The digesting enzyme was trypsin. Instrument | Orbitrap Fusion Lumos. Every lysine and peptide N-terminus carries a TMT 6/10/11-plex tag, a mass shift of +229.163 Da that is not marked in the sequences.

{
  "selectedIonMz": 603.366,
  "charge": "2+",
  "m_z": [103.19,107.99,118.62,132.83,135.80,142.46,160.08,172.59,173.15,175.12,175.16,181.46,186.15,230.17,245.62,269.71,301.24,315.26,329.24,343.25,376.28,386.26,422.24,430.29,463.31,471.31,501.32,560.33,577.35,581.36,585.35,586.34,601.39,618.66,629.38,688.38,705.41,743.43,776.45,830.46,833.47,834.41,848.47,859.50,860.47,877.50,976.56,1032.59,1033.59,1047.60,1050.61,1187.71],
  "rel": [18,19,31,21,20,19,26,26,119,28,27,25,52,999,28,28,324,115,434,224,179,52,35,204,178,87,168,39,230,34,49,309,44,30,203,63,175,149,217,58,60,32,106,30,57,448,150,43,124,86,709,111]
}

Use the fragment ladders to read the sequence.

The precursor at m/z 603.366, charge 2+, has a neutral mass of 1204.717 Da.

From the C-terminus, the y series, with water plus one proton (19.018) as its origin:
y1 376.28: +357.26 = K(+229.16)
y2 463.31: +87.03 = S
y3 577.35: +114.04 = N
y4 705.41: +128.06 = Q
y5 776.45: +71.04 = A
y6 877.50: +101.05 = T
Step from the last y ion to MH+: 328.22 = V with the terminal +229.16

b series, N-terminal end first, starting from the mass of a proton (1.007):
b1 329.24: +328.23 = V with the terminal +229.16
b2 430.29: +101.05 = T
b3 501.32: +71.03 = A
b4 629.38: +128.06 = Q
b5 743.43: +114.05 = N
b6 830.46: +87.03 = S
Difference between MH+ less water and the last b ion: 357.25 = K(+229.16)

The match is the peptide VTAQNSK. Its calculated mass is 1204.718 Da.

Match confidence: 0.99
Fragment matches: 230.17 [whole tag]; 877.50 [y6]; 329.24 [b1]; 301.24 [a1]; 577.35 [y3]; 776.45 [y5]; 430.29 [b2]; 629.38 [b4]; 376.28 [y1]; 463.31 [y2]; 705.41 [y4]; 501.32 [b3]; 743.43 [b5]; 688.38 [y4-NH3]; 830.46 [b6]; 860.47 [y6-NH3]; 601.39 [a4]; 560.33 [y3-NH3]